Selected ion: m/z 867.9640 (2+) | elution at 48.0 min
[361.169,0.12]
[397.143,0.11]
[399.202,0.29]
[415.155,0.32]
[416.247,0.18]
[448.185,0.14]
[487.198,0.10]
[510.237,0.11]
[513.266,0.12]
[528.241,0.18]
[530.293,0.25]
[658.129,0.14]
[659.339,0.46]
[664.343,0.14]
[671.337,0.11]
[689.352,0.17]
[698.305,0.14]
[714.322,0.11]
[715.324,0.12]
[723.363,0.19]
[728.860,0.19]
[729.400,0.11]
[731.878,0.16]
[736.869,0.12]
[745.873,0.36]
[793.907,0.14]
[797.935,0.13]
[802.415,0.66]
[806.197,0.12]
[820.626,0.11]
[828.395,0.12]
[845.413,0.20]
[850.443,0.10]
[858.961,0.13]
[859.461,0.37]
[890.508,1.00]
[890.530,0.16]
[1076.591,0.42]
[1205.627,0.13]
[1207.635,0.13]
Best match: SATTFRLLWENGNLL (prob. 99%)
Modified residues: none
Formula: C79H123N21O23
Explained intensity: 64%
Bond coverage: 8 of 14
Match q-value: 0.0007
Source protein: Complement C3 (C3, P01027)
Location: 1305-1319
Species: Mus musculus
Order not shown by the fragments: S1-T4, F5-R6, G12-N13
Explained peaks: 890.51: b8, 802.42: b14 2+, 659.34: y6, 1076.59: b9, 859.46: precursor-NH3 2+, 745.87: b13 2+, 415.16: int ENGN, 530.29: y5, 845.41: y7, 416.25: y4, 664.34: b6, 793.91: b14-NH3 2+, 858.96: precursor-H2O 2+, 1205.63: b10, 361.17: b4, 736.87: b13-H2O 2+, 828.40: y7-NH3, 513.27: y5-NH3, 729.40: y12-H2O 2+

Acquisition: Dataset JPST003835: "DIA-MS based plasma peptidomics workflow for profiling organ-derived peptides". The sample comes from Mus musculus. Sample details: material: plasma; extract: endogenous peptide extract. No protease was used to prepare these peptides. Instrument of acquisition: timsTOF HT.